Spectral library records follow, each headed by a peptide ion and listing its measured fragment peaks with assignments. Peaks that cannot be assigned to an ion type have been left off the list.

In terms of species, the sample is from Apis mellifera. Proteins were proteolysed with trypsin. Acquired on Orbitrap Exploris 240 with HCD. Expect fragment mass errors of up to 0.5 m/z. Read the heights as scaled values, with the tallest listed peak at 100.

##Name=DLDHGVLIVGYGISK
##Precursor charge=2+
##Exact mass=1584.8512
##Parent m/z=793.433
# m/z  相対強度  帰属
129.2  64  y1-H2O
136.2  52  immonium Y
147.2  44  y1
201.2  39  a2
229.1  19  b2
234.2  100  y2
347.3  22  y3
404.2  23  y4
453.2  35  a4
481.2  19  b4
520.3  14  b5-H2O
538.2  61  b5
567.4  16  y5
609.4  28  a6
624.4  42  y6
625.3  16  y6 isotope
637.3  50  b6
705.5  15  y7-H2O
723.4  20  y7
750.5  55  b7
863.7  21  b8
1019.6  18  b10
$$$$
Estimated confidence: 99%